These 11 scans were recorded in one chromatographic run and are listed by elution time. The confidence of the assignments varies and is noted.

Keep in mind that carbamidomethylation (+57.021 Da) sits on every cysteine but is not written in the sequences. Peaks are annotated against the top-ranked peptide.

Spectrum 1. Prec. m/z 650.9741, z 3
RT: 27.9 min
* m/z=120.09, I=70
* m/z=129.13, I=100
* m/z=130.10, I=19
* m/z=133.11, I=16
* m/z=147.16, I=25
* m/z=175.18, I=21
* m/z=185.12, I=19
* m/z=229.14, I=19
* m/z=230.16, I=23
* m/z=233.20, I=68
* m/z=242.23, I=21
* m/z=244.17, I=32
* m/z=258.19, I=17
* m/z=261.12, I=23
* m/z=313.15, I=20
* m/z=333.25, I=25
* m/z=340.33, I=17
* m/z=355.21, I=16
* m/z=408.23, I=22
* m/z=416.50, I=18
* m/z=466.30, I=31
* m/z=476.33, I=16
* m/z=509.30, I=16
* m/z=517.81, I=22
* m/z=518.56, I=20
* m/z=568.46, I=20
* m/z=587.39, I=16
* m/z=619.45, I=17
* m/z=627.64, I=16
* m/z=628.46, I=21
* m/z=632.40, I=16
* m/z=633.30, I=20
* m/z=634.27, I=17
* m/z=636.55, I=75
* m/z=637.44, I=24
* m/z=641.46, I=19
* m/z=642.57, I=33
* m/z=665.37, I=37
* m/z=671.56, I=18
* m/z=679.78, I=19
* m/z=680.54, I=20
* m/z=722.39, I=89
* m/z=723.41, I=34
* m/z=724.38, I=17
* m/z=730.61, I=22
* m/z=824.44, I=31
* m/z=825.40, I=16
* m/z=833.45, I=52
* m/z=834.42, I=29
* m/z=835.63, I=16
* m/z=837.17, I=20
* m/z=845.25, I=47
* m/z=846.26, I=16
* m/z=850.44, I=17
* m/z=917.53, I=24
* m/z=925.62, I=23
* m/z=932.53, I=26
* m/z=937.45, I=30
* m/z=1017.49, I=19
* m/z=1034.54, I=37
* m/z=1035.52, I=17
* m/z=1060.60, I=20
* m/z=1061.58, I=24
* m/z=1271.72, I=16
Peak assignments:
y1 +K: 147.16
y3 +CT: 408.23
y5 +PC: 665.37
y5++: 333.25
y6 +G: 722.39
y7 +Q: 850.44
y8 +S: 937.45
y9 +P: 1034.54
y9++: 517.81
y11++ +CS: 641.46
b2 +LK: 242.23
b3 +L: 355.21
b8: 917.53
y1-H2O: 129.13
y7-NH3: 833.45
y9-NH3: 1017.49
y11-H2O++: 632.40
y6 13C: 723.41
y7-NH3 13C: 834.42
y9 13C: 1035.52
First choice: LKLSVECSPSQGPCCTK (99%)
Elemental formula: C79H135N23O28S3 | Protein match: ADAM10 endopeptidase (A0A913XV00) | Observed mass: 1949.900 Da

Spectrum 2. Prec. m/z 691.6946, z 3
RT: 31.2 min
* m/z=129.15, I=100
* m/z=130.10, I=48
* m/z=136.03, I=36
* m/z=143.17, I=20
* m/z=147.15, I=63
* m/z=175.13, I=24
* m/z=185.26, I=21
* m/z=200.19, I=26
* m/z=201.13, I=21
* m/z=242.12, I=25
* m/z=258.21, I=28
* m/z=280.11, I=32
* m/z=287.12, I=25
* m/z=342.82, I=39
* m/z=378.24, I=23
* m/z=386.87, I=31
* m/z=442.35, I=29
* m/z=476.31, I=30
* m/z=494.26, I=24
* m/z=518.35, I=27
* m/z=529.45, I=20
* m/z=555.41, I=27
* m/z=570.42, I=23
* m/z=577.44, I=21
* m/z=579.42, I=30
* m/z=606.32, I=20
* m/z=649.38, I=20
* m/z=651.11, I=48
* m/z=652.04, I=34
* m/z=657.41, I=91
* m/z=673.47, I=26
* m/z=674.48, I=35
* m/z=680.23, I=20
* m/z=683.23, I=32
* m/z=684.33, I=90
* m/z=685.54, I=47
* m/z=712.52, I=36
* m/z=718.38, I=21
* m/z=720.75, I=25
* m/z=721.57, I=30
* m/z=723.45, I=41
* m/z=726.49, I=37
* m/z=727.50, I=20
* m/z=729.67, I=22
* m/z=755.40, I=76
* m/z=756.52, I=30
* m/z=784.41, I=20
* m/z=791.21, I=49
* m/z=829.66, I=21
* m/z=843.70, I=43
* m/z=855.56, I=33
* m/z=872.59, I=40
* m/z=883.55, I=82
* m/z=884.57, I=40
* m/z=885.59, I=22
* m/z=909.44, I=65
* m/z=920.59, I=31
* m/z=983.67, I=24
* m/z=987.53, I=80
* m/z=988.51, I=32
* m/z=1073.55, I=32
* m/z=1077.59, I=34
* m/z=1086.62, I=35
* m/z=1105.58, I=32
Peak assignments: nothing assigned
First choice: unknown
Observed mass: 2072.062 Da

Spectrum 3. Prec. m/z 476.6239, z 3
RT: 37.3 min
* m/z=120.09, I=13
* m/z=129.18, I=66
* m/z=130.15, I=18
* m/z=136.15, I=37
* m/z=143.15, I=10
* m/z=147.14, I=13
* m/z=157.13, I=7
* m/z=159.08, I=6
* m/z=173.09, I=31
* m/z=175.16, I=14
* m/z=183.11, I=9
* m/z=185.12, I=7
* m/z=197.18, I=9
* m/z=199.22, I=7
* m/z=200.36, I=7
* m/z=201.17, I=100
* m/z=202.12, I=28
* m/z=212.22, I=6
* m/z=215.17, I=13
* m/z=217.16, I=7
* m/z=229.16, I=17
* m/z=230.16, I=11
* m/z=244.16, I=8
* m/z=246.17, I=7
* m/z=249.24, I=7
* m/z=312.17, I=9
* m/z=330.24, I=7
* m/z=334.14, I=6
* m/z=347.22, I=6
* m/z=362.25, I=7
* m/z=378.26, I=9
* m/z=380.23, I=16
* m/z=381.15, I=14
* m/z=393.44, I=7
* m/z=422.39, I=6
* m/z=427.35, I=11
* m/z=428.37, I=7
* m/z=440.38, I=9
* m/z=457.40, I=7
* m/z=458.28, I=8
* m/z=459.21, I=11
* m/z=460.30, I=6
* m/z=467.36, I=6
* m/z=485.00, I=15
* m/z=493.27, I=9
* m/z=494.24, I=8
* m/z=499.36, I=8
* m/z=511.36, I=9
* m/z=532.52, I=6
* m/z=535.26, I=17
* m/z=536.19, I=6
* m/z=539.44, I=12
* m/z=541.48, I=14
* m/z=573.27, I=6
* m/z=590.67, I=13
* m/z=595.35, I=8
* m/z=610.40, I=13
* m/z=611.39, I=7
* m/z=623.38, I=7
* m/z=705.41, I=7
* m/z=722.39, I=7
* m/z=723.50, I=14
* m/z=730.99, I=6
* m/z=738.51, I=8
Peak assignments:
y1 +K: 147.14
y2 +V: 246.17
y3 +T: 347.22
y5 +LL: 573.27
y8++ +SQE: 459.21
b4: 511.36
b8++: 485.00
b9++ +L: 541.48
y1-H2O: 129.18
y2-NH3: 229.16
y3-NH3: 330.24
b4-H2O: 493.27
First choice: LRLQSQELLTVK (90%)
Elemental formula: C63H114N18O19 | Observed mass: 1426.850 Da

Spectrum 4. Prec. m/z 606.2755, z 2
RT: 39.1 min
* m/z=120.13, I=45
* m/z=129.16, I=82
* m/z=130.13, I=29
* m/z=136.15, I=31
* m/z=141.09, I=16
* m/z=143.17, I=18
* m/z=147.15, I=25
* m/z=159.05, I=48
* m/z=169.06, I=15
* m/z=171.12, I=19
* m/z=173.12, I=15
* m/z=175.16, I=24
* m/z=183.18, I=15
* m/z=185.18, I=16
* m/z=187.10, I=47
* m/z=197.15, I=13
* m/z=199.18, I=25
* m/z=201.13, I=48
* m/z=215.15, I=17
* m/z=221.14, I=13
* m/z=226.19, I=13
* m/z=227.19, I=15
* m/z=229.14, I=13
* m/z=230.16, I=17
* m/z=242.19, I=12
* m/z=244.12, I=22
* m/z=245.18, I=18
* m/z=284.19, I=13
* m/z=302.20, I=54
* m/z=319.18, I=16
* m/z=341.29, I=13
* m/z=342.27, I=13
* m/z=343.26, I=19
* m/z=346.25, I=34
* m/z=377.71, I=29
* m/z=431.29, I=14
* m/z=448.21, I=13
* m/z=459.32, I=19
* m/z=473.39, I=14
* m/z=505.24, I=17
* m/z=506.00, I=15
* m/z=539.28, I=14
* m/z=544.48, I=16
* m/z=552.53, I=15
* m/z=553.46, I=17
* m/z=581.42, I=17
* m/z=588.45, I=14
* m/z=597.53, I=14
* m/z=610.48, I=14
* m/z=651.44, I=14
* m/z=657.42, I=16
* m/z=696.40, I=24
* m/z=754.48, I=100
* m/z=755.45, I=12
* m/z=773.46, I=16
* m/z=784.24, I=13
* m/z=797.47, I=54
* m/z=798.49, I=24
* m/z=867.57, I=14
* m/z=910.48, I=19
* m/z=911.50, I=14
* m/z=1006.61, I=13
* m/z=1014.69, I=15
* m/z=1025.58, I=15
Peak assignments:
y1 +K: 147.15
y3 +AT: 319.18
y5 +FD: 581.42
y6 +D: 696.40
y7 +T: 797.47
y8 +L: 910.48
y9 +D: 1025.58
b2 +DA: 187.10
b3 +D: 302.20
y1-H2O: 129.16
y2-H2O: 230.16
b2-H2O: 169.06
b3-H2O: 284.19
a2: 159.05
parent-H2O++: 597.53
immonium F: 120.13
y7 13C: 798.49
First choice: DADLTDFDATK (98%)
Elemental formula: C51H78N12O22 | Protein match: GDP-L-fucose synthase (A0A913WTQ8) | Observed mass: 1210.536 Da

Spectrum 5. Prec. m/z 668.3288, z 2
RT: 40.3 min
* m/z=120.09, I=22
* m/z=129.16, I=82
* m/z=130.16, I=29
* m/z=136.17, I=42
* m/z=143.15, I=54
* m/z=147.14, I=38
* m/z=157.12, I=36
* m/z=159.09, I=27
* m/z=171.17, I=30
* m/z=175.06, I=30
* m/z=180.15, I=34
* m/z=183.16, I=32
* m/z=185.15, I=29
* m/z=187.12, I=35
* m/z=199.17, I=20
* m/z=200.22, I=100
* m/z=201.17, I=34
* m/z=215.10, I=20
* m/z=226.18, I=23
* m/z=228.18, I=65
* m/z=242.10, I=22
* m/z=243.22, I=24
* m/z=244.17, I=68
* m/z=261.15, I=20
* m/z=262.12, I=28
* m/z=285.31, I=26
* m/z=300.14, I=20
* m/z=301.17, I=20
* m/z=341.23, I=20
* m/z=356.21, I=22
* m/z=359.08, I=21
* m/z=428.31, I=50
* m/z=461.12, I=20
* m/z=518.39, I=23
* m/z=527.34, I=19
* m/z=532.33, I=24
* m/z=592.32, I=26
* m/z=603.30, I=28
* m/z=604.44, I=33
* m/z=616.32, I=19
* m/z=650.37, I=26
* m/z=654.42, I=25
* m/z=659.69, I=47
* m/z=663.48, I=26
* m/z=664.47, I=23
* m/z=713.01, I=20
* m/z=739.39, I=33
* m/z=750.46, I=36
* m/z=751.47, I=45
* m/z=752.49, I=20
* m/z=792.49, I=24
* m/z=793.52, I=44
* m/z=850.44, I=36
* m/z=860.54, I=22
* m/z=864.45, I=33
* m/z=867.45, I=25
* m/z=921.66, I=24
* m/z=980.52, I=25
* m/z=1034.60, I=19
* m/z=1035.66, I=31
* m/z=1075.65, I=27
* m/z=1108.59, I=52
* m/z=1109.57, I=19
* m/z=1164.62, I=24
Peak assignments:
y1 +K: 147.14
y2 +D: 262.12
y5 +TND: 592.32
y6 +F: 739.39
y7 +Q: 867.45
y8 +L: 980.52
y10 +GA: 1108.59
b2 +NL: 228.18
b3 +G: 285.31
b4 +A: 356.21
y1-H2O: 129.16
y9-NH3: 1034.60
a2: 200.22
parent-H2O++: 659.69
immonium F: 120.09
y10 13C: 1109.57
First choice: NLGALQFTNDDK (98%)
Elemental formula: C57H90N16O21 | Observed mass: 1334.643 Da

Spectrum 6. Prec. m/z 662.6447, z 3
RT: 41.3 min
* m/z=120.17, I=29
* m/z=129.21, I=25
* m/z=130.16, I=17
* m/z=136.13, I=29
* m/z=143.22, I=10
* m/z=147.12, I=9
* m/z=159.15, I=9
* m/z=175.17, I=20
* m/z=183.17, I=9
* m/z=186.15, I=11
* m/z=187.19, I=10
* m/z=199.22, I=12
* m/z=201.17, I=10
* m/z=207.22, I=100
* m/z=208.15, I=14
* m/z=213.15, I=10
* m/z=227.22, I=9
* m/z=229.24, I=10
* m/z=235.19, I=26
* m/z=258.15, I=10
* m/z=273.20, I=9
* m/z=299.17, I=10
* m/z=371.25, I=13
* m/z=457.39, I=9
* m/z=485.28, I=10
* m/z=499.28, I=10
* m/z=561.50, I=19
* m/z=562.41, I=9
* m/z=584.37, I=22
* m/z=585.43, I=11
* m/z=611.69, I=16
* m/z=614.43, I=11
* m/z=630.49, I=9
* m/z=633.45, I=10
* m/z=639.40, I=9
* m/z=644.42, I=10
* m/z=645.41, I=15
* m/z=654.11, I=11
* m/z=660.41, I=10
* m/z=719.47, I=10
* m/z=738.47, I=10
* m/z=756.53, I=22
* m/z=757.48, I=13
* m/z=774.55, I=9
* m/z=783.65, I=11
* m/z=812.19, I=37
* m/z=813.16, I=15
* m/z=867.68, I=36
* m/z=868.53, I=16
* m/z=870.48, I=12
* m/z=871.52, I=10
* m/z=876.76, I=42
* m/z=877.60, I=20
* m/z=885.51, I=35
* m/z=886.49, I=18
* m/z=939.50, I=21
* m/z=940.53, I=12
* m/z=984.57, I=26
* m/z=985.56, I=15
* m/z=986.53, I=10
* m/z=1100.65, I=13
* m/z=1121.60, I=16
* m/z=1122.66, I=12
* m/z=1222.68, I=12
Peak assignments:
y1 +R: 175.17
y3 +PV: 371.25
y3++: 186.15
y4 +N: 485.28
y5 +V: 584.37
y7 +GD: 756.53
y8 +E: 885.51
y9 +V: 984.57
y10 +H: 1121.60
y10++: 561.50
y11 +T: 1222.68
y14++ +EDV: 783.65
y15++ +G: 812.19
y16++ +E: 876.76
b2 +SF: 235.19
b12++: 644.42
y7-H2O: 738.47
y16-H2O++: 867.68
a2: 207.22
immonium F: 120.17
y5 13C: 585.43
y7 13C: 757.48
y8 13C: 886.49
y9 13C: 985.56
y10 13C: 1122.66
First choice: SFEGEDVTHVEGDVNPVR (99%)
Elemental formula: C84H128N24O32 | Protein match: Obg-like ATPase 1 (A0A913XJW9) | Observed mass: 1984.912 Da

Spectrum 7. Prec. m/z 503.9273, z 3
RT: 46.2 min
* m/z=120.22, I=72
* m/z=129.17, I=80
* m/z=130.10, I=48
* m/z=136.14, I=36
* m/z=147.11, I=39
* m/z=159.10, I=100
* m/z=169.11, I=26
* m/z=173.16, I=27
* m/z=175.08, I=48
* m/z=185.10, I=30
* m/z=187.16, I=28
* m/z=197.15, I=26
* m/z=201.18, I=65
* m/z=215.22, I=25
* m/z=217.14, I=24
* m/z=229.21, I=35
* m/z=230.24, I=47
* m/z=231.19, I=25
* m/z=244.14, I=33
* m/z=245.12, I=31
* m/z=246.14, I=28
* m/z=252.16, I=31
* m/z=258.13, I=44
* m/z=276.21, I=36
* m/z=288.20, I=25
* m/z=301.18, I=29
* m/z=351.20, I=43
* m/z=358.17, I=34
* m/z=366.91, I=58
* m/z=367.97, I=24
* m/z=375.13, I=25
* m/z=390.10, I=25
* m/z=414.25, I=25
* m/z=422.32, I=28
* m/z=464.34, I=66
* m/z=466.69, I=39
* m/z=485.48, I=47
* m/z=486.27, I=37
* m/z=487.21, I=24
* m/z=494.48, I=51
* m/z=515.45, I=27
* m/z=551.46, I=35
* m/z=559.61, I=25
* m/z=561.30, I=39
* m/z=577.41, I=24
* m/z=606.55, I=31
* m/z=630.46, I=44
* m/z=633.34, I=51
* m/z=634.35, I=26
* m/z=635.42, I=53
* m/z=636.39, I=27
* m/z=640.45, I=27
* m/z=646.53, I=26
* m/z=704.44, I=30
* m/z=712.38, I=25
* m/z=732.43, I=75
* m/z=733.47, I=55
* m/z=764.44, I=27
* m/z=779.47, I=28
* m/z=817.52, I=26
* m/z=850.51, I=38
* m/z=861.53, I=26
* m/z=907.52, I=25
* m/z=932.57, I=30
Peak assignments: nothing assigned
First choice: unassigned
Observed mass: 1508.760 Da

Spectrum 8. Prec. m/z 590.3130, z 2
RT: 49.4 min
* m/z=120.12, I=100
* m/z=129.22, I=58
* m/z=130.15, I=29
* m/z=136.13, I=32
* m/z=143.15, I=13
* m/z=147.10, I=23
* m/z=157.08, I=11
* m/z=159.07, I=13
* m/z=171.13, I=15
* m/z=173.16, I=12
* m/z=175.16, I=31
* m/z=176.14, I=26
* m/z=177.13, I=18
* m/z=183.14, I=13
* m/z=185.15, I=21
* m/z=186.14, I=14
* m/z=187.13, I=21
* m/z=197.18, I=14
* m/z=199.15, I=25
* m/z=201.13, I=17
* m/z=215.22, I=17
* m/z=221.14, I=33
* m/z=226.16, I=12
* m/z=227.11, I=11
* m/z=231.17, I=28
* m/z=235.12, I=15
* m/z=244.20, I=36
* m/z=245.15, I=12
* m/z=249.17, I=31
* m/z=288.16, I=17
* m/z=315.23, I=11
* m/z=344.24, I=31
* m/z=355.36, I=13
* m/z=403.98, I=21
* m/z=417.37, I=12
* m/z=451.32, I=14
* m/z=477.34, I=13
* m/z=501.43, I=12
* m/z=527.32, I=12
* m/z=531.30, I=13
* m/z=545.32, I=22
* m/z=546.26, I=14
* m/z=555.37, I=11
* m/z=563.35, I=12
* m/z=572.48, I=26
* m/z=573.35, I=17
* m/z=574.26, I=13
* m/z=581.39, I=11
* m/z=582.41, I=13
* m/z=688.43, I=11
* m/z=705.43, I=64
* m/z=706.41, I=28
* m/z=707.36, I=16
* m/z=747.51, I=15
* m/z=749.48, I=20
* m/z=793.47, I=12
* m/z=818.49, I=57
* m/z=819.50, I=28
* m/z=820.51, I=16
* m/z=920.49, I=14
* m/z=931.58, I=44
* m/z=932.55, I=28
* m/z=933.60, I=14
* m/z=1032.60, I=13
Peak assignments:
y1 +R: 175.16
y2 +L: 288.16
y3 +E: 417.37
y4 +Q: 545.32
y5 +C: 705.43
y6 +L: 818.49
y7 +L: 931.58
y8 +T: 1032.60
b2 +FT: 249.17
y1-H2O: 157.08
y4-H2O: 527.32
b2-H2O: 231.17
b3-H2O: 344.24
a2: 221.14
parent-H2O++: 581.39
y5 13C: 706.41
y6 13C: 819.50
y7 13C: 932.55
First choice: FTLLCQELR (99%)
Elemental formula: C52H86N14O15S | Observed mass: 1178.611 Da

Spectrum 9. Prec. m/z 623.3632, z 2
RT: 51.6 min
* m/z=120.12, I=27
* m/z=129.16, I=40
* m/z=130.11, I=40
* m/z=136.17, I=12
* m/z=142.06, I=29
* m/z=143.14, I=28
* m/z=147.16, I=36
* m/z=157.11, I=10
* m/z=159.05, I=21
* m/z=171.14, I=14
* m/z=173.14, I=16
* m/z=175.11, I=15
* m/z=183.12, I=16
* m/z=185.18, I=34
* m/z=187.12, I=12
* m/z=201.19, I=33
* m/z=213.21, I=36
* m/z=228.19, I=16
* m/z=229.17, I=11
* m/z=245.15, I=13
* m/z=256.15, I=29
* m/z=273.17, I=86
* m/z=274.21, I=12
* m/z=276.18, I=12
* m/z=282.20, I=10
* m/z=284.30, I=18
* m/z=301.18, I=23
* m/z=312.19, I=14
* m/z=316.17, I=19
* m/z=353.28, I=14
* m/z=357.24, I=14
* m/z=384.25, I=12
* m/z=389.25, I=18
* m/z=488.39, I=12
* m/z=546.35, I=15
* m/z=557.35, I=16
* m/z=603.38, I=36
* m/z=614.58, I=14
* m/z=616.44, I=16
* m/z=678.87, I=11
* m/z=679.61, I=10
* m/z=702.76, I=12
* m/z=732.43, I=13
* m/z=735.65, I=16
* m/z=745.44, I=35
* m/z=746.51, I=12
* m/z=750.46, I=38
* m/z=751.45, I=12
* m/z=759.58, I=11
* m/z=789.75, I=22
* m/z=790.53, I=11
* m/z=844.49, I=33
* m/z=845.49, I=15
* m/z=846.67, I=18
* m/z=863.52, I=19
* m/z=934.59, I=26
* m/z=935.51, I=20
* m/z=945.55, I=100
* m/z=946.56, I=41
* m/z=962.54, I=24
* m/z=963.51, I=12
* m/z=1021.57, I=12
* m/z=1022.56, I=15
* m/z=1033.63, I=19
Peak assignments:
y1 +K: 147.16
y6: 546.35
y7 +G: 603.38
y8 +F: 750.46
y9 +L: 863.52
y10 +A: 934.59
y11 +V: 1033.63
b2 +VL: 213.21
b3 +V: 312.19
y1-H2O: 129.16
y2-NH3: 187.12
y8-H2O: 732.43
a2: 185.18
a3: 284.30
parent-H2O++: 614.58
immonium F: 120.12
y8 13C: 751.45
y10 13C: 935.51
First choice: VLVALFGPTGSGK (98%)
Elemental formula: C58H96N14O16 | Protein match: G domain-containing protein (A0A913XES7) | Observed mass: 1244.712 Da

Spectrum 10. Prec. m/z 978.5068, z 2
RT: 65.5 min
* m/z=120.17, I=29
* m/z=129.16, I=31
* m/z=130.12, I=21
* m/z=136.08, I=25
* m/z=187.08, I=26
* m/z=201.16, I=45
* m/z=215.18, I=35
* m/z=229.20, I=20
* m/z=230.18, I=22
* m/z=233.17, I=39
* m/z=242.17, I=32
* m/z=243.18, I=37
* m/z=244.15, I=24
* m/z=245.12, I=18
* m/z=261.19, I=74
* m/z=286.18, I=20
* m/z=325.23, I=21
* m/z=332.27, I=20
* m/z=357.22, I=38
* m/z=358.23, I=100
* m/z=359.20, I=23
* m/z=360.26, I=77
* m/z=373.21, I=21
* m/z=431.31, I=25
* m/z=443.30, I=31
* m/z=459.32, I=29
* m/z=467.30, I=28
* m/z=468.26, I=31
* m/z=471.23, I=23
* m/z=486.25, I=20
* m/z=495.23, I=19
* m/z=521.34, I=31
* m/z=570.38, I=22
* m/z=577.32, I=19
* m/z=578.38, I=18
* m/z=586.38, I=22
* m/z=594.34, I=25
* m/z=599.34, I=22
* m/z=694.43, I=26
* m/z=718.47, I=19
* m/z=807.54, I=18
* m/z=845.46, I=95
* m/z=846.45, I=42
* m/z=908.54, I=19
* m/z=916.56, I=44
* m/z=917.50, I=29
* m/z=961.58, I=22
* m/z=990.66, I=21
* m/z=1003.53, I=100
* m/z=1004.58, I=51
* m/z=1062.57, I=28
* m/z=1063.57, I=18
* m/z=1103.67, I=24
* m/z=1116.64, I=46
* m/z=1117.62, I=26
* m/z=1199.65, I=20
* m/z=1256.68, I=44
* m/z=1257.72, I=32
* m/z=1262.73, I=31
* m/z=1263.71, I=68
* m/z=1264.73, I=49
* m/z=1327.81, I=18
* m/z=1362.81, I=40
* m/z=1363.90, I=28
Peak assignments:
y5: 521.34
y8 +PNI: 845.46
y9 +A: 916.56
y10 +S: 1003.53
y11 +I: 1116.64
y12 +F: 1263.71
y13 +V: 1362.81
b3 +FSP: 332.27
b4 +Y: 495.23
b5 +V: 594.34
y1-H2O: 129.16
b5-NH3: 577.32
a4: 467.30
immonium Y: 136.08
y8 13C: 846.45
y9 13C: 917.50
y10 13C: 1004.58
y11 13C: 1117.62
y12 13C: 1264.73
y13 13C: 1363.90
First choice: FSPYVVFISAPNISASEK (99%)
Elemental formula: C92H138N20O27 | Observed mass: 1954.999 Da

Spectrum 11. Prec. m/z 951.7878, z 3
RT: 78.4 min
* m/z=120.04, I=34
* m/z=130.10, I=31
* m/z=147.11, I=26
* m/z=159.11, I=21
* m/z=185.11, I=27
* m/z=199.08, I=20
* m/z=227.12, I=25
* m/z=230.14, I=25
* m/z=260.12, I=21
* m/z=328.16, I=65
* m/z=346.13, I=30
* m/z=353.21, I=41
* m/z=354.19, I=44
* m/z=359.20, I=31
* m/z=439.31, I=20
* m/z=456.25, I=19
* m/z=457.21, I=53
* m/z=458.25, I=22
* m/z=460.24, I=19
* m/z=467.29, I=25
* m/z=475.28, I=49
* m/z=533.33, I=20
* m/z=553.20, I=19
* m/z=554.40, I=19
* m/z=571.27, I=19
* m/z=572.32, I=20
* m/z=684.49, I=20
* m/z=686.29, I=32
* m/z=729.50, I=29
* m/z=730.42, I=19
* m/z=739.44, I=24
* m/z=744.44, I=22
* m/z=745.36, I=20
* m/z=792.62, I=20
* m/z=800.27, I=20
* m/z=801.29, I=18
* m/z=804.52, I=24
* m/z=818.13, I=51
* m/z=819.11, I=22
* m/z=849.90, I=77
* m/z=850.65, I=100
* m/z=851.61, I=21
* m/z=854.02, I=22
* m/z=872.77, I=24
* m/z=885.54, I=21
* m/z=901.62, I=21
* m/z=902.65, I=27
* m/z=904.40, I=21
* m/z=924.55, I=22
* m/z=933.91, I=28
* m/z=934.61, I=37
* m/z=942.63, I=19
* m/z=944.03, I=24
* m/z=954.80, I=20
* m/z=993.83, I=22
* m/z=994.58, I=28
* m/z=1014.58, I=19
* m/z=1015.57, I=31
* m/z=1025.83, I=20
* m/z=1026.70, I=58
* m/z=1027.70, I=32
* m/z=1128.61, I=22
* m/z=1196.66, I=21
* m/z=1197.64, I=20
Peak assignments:
y1 +K: 147.11
y2 +L: 260.12
y3 +V: 359.20
y6 +LQE: 729.50
y8 +TA: 901.62
y9 +N: 1015.57
y10 +I: 1128.61
y13++ +PM(+15.99)D: 744.44
y16++ +PGG: 849.90
y17++ +A: 885.54
y18++ +P: 933.91
b1 +(+42.01)-S: 130.10
b3 +DT: 346.13
b4 +E: 475.28
b2-H2O: 227.12
b3-H2O: 328.16
b4-H2O: 457.21
b6-H2O: 571.27
b7-H2O: 686.29
b4-H2O 13C: 458.25
First choice: (+42.01)-SDTEGGDVPSPAPGGPM(+15.99)DINTALQEVLK (99%)
Elemental formula: C120H193N31O47S | Protein match: 40S ribosomal protein S12 (A0A913WST4) | Observed mass: 2852.342 Da

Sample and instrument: Biological source: Exaiptasia diaphana. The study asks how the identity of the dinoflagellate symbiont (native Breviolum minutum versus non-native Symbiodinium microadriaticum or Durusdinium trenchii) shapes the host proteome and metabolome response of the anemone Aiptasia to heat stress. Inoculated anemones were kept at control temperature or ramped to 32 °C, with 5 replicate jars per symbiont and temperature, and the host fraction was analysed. Host fraction separated from symbionts by centrifugation, freeze-dried; proteins from metabolite-extraction pellet by filter-aided prep (SDC, reduction, alkylation, trypsin), C18 desalting; nanoLC C18 gradient, Orbitrap Fusion Lumos DDA top-20 HCD, ion-trap MS2. The proteins had been digested by trypsin. Precursors were fragmented using HCD; instrument: Orbitrap Fusion Lumos. MS2 resolution: low (0.5 m/z tolerance).